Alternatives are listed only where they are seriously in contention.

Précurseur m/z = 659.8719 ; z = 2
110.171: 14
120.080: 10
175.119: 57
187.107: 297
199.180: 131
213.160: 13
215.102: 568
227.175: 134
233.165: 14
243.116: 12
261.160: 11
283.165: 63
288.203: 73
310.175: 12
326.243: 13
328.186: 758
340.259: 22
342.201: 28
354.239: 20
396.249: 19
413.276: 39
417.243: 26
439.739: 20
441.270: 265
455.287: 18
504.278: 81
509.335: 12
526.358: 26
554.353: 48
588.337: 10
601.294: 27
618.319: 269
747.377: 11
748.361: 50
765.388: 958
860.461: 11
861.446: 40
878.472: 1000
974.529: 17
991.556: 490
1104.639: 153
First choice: DVLLLFNSELR
How sure: secure, 99%
Precursor error: -0.0 ppm | Share of listed intensity explained: 97% | Cleavages seen: 9 of 10 | Observed mass: 1317.729 Da | Order taken from the database: D1-V2
Ions assigned:
y7 878.472
y6 765.388
b3 328.186
b2 215.102
y8 991.556
a2 187.107
y5 618.319
b4 441.270
y9 1104.639
internal LL 227.175
internal LL-CO 199.180
y4 504.278
y2 288.203
y1 175.119
y6-NH3 748.361
b5 554.353
y7-NH3 861.446
a4 413.276
y5-NH3 601.294
y3 417.243
a5 526.358
internal LLL 340.259
y7 2+ 439.739
y8-NH3 974.529
internal LF-CO 233.165
internal VL 213.160
internal VLL 326.243
b3-H2O 310.175
internal LF 261.160
y7-H2O 860.461
y6-H2O 747.377
immonium F 120.080

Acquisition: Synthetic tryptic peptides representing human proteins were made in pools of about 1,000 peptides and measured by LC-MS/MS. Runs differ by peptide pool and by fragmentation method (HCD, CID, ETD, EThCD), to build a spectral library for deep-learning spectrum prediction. The instrument was Orbitrap Fusion ETD, and the fragmentation method was HCD. These are synthetic peptides, not a digest.